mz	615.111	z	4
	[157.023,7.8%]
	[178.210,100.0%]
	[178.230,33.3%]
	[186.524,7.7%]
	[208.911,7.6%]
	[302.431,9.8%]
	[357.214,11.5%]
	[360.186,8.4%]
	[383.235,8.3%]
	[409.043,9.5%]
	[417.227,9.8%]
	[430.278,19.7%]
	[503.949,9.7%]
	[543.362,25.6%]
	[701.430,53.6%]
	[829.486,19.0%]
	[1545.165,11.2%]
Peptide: KLDPELHLDIK(+114.04)VLQSALAAIR (0.85)
Theoretical neutral mass: 2456.4115 Da; Cleavages seen: 6 of 20; Protein match: Interleukin enhancer-binding factor 2 (ILF2, Q12905); Residues: 186-206; Precursor neutral mass: 2456.415 Da; Order taken from the database: K1-D3, P4-H7, L8-L13, S15-A16, A18-R21
Annotated peaks: 357.214 b3 | 417.227 b7^2 | 430.278 y4 | 543.362 y5 | 701.430 y7 | 829.486 y8

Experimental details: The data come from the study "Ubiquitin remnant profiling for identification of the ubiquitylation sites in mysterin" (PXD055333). Species sampled: Homo sapiens. Recorded for this sample: strain: HEK293T; material: cells; genotype: mysterin wild type overexpression; extract: K-ε-GG ubiquitin remnant peptide enrichment. Digest: trypsin. Peptides were fragmented with HCD and the spectra were recorded on Orbitrap Fusion Lumos.